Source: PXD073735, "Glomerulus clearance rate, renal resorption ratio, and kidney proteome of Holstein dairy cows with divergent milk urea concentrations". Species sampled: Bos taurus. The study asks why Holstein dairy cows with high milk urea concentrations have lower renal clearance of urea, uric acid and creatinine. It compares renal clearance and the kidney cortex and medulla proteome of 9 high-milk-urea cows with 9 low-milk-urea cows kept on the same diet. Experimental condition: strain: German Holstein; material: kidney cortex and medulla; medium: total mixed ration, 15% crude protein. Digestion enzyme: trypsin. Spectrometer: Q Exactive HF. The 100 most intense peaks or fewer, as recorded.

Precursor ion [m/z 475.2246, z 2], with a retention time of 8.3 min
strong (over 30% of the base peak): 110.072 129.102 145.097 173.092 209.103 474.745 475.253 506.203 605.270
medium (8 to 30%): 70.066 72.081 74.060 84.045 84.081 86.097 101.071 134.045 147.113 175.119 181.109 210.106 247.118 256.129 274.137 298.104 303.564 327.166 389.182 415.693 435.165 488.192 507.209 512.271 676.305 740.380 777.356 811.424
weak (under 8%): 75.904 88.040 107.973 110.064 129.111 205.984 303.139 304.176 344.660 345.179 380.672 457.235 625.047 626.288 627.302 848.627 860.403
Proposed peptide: TATAVAHC[+47.9847]K (good)
Modified residues: trioxidation on C8 | Formula: C37H64N12O15S | Monoisotopic mass: 948.4335 Da | Precursor mass error: +1.2 ppm | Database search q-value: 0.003 | Observed mass: 948.435 Da | Residues the ladder does not order: T1-A2
Assignments: 72.081 = Imm-V, 74.060 = a1, 84.081 = Imm-K-NH3, 110.072 = Imm-H, 129.102 = y1-H2O, 145.097 = a2, 147.113 = y1, 173.092 = b2, 181.109 = internal AH-CO, 209.103 = internal AH, 210.106 = internal AH M+1, 256.129 = b3-H2O, 274.137 = b3, 298.104 = y2, 303.139 = y5^2+, 327.166 = b4-H2O, 345.179 = b4, 380.672 = y7-NH3^2+, 389.182 = y7^2+, 415.693 = y8-H2O^2+, 435.165 = y3, 488.192 = y4-H2O, 506.203 = y4, 507.209 = y4 M+1, 605.270 = y5, 676.305 = y6, 777.356 = y7